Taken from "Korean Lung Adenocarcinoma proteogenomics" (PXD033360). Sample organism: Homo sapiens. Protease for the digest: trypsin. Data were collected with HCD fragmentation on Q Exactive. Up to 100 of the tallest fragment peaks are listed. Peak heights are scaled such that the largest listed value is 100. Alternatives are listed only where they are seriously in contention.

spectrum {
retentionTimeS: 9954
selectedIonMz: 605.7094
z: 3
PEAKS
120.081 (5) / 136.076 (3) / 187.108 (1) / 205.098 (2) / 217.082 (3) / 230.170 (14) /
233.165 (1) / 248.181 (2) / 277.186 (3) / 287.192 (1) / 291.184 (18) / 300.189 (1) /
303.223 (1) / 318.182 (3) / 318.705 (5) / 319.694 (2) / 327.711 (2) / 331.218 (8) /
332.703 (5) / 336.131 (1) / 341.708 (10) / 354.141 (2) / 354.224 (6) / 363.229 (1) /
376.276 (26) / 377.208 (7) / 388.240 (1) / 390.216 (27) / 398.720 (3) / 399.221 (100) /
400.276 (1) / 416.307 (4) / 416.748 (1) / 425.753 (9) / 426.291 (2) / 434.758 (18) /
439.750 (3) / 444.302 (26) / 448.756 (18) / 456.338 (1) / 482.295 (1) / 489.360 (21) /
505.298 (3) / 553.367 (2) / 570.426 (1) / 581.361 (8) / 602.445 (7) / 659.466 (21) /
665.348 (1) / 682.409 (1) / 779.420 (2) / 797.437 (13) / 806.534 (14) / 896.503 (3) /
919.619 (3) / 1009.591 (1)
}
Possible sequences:
  [+229.1629]-TIHTDVLFGLLK[+229.1629] (99%)
Modifications: a TMT 6/10/11-plex tag on the N-terminus and a TMT 6/10/11-plex tag on K12
Theoretical neutral mass: 1814.1072 Da
Error: -0.4 ppm
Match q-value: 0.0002
From protein: ATP-dependent RNA helicase DHX8 (DHX8, Q14562)
Residues whose order the peaks leave open: none
Interpreted peaks: imm F 120.081; int. FG 205.098; int. TD 217.082; intact tag 230.170; b3²⁺ 291.184; a1 303.223; int. LFG 318.182; b1 331.218; b4-H2O²⁺ 332.703; int. HTD-H2O 336.131; b4²⁺ 341.708; int. HTD 354.141; y1 376.276; b5-H2O²⁺ 390.216; b5²⁺ 399.221; a2 416.307; b2-H2O 426.291; b6-H2O²⁺ 439.750; b2 444.302; b6²⁺ 448.756; y2 489.360; b7²⁺ 505.298; a3 553.367; b3 581.361; y3 602.445; y4 659.466; b4 682.409; b5-H2O 779.420; b5 797.437; y5 806.534; b6 896.503; y6 919.619; b7 1009.591